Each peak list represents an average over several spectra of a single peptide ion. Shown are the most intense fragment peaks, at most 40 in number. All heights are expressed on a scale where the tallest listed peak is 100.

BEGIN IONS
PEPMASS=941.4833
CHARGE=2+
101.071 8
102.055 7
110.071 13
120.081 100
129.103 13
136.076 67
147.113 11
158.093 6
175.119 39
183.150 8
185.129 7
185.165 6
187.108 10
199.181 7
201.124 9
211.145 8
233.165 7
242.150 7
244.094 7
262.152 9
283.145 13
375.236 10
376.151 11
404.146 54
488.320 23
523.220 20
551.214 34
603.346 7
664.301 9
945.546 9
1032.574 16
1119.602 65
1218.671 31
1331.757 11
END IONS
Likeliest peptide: Q(pyro)EYFLVSSTIQDILSR
Confidence: firm
Modified residues: cyclisation to pyroglutamate on Q1
Calculated mass: 1880.9520 Da
Residues the ladder does not order: Q1-Y3, T9-Q11
Peak assignments:
ion	m/z
Q immonium	101.071
E immonium	102.055
F immonium	120.081
Y immonium	136.076
y1-17	158.093
y1	175.119
VS internal	187.108
LS internal	201.124
IQ internal	242.150
QD internal	244.094
y2	262.152
y3	375.236
a3	376.151
b3	404.146
y4	488.320
a4	523.220
b4	551.214
y5	603.346
b5	664.301
y8	945.546
y9	1032.574
y10	1119.602
y11	1218.671
y12	1331.757

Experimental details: The sample was taken from Escherichia coli. Fragmented using HCD.